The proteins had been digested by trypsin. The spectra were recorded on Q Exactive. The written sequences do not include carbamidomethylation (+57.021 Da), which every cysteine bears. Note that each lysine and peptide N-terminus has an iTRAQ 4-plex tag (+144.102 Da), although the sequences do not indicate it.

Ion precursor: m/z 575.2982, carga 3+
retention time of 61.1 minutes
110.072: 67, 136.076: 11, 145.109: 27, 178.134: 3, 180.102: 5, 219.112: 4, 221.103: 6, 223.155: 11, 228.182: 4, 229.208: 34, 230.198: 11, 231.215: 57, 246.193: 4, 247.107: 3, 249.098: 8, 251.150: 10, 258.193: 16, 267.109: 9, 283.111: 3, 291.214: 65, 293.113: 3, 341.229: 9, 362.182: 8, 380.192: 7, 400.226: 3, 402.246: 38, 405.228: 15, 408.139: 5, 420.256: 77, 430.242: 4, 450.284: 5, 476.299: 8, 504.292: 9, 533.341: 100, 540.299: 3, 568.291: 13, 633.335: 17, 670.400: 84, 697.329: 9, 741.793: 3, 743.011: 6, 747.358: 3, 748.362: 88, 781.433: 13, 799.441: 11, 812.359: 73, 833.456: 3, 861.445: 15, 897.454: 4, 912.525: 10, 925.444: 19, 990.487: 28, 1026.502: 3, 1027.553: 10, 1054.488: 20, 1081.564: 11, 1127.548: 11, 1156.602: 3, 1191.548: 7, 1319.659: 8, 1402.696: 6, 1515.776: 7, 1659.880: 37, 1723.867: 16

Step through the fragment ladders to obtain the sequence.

The precursor sits at m/z 575.2982 with charge 3+, so the neutral mass is 1722.873 Da.

y ladder, starting at 19.018 for water plus a proton, read from the C-terminus:
y1 291.214: +272.196 = K(+144.10)
y2 420.256: +129.042 = E
y3 533.341: +113.085 = L/I
y4 670.400: +137.059 = H
y5 799.441: +129.041 = E
y6 912.525: +113.084 = L/I
y7 1027.553: +115.028 = D
y8 1156.602: +129.049 = E
y9 1319.659: +163.057 = Y
MH+ - last y ion: 404.22 = a gap, perhaps L/I + M(+15.99), or P + Y, after taking off the terminal +144.10

For the b series, read from the N-terminus and start from a proton (1.007):
b1 258.193: +257.186 = L/I with the terminal +144.10
b2 405.228: +147.035 = M(+15.99)
b3 568.291: +163.063 = Y
b4 697.329: +129.038 = E
b5 812.359: +115.030 = D
b6 925.444: +113.085 = L/I
b7 1054.488: +129.044 = E
b8 1191.548: +137.060 = H
Step from the last b ion to MH+ less water: 514.32 = an unread stretch

Peptide match LM[Oxidation]YEDLEHLEK; calc. mass 1722.874 Da. The ladders do not distinguish L from I.

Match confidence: confident
Peak labels:
ion	m/z
y(1) +K	291.214
y(2) +E	420.256
y(3) +L	533.341
y(4) +H	670.400
y(5) +E	799.441
y(5)^2+	400.226
y(6) +L	912.525
y(7) +D	1027.553
y(8) +E	1156.602
y(9) +Y	1319.659
b(1) +L	258.193
b(2) +M[Oxidation]	405.228
b(3) +Y	568.291
b(4) +E	697.329
b(5) +D	812.359
b(6) +L	925.444
b(7) +E	1054.488
b(8) +H	1191.548
y(2)-H2O	402.246
y(5)-H2O	781.433
y(10)-CH4SO	1402.696
b(2)-CH4SO	341.229
b(3)-CH4SO	504.292
b(4)-CH4SO	633.335
b(5)-CH4SO	748.362
b(6)-CH4SO	861.445
b(7)-CH4SO	990.487
b(8)-CH4SO	1127.548
a(1)	230.198
a(3)	540.299
a(6)	897.454
internal-HL-CO	223.155
internal-EH-H2O	249.098
internal-HL	251.150
internal-EH	267.109
internal-YE	293.113
internal-LEH-H2O	362.182
internal-LEH	380.192
internal-YED	408.139
immonium H	110.072
immonium Y	136.076
whole tag	145.109